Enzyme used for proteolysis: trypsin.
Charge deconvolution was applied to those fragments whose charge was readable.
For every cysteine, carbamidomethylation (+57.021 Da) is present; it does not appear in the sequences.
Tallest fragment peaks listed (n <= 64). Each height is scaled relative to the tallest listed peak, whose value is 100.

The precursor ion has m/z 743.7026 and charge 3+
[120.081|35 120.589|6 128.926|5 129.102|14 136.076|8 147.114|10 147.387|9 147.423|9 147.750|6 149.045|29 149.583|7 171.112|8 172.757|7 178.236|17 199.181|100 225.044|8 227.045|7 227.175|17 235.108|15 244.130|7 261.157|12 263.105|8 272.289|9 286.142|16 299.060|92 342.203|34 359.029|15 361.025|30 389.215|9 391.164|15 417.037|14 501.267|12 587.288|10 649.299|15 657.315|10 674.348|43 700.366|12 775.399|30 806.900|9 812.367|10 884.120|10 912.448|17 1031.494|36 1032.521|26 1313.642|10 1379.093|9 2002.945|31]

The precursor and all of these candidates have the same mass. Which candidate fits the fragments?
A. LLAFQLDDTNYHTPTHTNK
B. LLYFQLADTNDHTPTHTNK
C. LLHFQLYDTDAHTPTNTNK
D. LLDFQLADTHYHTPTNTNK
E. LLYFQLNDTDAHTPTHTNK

LLDFQLADTHYHTPTNTNK, choice D. b and y ions matched to peaks: 6 for A, 4 for B, 7 for C, 11 for D and 4 for E.

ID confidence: 0.99
Matched peaks:
- immonium F, 120.081
- y_1-H2O, 129.102
- immonium Y, 136.076
- y_1, 147.114
- a_2, 199.181
- b_2, 227.175
- int DF-CO, 235.108
- y_2-NH3, 244.130
- y_2, 261.157
- int DF, 263.105
- b_3, 342.203
- int DFQ, 391.164
- y_11²⁺, 657.315
- y_6, 674.348
- y_7, 775.399
- y_14²⁺, 806.900
- y_8, 912.448
- y_11, 1313.642
- y_17, 2002.945